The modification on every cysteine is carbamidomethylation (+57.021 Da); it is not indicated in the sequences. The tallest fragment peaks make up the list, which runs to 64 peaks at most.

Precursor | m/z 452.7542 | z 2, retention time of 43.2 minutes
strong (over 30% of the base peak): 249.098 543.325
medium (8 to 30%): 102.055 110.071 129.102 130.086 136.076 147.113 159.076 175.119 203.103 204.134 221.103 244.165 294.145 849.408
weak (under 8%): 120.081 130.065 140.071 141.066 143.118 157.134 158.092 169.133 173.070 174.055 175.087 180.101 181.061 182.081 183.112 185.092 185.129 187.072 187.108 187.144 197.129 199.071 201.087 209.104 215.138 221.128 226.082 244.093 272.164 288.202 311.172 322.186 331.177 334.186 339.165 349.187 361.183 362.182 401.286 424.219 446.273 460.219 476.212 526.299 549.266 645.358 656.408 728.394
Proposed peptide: (pyro)-QHILWPK
Conf.: medium, 65%
Competing matches: none
Precursor neutral mass: 903.494 Da
What each peak is: 110.07: immonium H, 129.10: y1-H2O, 130.09: y1-NH3, 147.11: y1, 221.10: a2, 244.17: y2, 249.10: b2, 272.16: y4++, 331.18: b5++, 334.19: a3, 362.18: b3, 526.30: y4-NH3, 543.33: y4, 656.41: y5

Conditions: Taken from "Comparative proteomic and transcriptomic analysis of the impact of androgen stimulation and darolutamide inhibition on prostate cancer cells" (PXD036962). Sample origin: Homo sapiens. Recorded for this sample: strain: VCaP; material: prostate cancer cell line. Proteolytic enzyme: trypsin. The instrument was Q Exactive Plus, and the fragmentation method was HCD.